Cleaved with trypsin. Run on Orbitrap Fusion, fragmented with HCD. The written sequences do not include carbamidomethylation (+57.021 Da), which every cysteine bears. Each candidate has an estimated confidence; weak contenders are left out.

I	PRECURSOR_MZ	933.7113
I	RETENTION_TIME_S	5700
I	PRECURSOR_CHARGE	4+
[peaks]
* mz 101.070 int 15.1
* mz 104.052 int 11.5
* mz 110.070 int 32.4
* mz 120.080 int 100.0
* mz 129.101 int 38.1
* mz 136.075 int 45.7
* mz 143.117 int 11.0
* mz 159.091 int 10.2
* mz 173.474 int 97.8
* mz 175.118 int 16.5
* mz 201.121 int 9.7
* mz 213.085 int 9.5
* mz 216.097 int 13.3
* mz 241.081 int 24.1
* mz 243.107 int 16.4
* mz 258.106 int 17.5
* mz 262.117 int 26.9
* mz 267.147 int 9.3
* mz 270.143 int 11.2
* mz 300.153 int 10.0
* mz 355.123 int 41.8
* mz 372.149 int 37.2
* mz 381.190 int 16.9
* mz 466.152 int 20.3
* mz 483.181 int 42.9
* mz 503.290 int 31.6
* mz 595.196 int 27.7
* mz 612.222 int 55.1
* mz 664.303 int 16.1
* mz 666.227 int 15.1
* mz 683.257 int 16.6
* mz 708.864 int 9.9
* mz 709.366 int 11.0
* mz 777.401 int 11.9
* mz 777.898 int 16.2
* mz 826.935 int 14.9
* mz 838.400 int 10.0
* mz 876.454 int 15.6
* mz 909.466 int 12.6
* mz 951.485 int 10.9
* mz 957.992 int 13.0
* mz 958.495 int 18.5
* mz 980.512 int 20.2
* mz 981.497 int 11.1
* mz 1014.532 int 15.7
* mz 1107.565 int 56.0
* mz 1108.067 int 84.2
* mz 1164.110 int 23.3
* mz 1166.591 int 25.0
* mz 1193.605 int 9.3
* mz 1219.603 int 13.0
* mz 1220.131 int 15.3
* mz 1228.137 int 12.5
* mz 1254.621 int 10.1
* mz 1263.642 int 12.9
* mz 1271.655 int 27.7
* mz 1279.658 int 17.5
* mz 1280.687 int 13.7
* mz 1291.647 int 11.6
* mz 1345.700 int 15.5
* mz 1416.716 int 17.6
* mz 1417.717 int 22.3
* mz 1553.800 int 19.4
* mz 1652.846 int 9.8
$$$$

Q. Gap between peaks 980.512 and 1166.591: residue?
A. Gap: 186.079 | Match: tryptophan (W) | Residue mass: 186.079

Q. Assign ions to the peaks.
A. 175.118 (y1), 503.290 (y4), 909.466 (y7), 980.512 (y8), 1166.591 (y9), 1279.658 (y10), 1416.716 (y11), 708.864 (y11²⁺), 1553.800 (y12), 777.401 (y12²⁺), 1652.846 (y13), 826.935 (y13²⁺), 876.454 (y14²⁺), 957.992 (y15²⁺), 1014.532 (y16²⁺), 1107.565 (y18²⁺), 1164.110 (y19²⁺), 1228.137 (y20²⁺), 1271.655 (y21²⁺), 241.081 (b2), 355.123 (b3), 483.181 (b4), 612.222 (b5), 683.257 (b6), 1219.603 (y20-NH3²⁺), 466.152 (b4-NH3), 595.196 (b5-NH3), 666.227 (b6-NH3), 213.085 (a2), 216.097 (int(SQ)), 243.107 (int(NQ)), 258.106 (int(QE)), 262.117 (int(GGF)), 300.153 (int(EAV)), 372.149 (int(ENQ)), 101.070 (imm Q), 110.070 (imm H), 120.080 (imm F), 136.075 (imm Y), 159.091 (imm W), 709.366 (y11²⁺ isotope), 777.898 (y12²⁺ isotope), 958.495 (y15²⁺ isotope), 1108.067 (y18²⁺ isotope), 1417.717 (y11 isotope)

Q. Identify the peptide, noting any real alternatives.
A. [-17.0265]-QENQEAVGGFFSQIGELYVVHHLWAYKDLQSR (0.99)

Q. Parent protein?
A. Protein NipSnap homolog 1 (NIPSNAP1, Q9BPW8), residues 212 to 243.

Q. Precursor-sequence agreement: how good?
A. The error is -0.2 ppm, given a calculated m/z of 933.7115.

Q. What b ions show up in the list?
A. b2, b3, b4, b5 and b6.

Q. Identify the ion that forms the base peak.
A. m/z 120.080 is identified as imm F, representing the immonium ion of phenylalanine.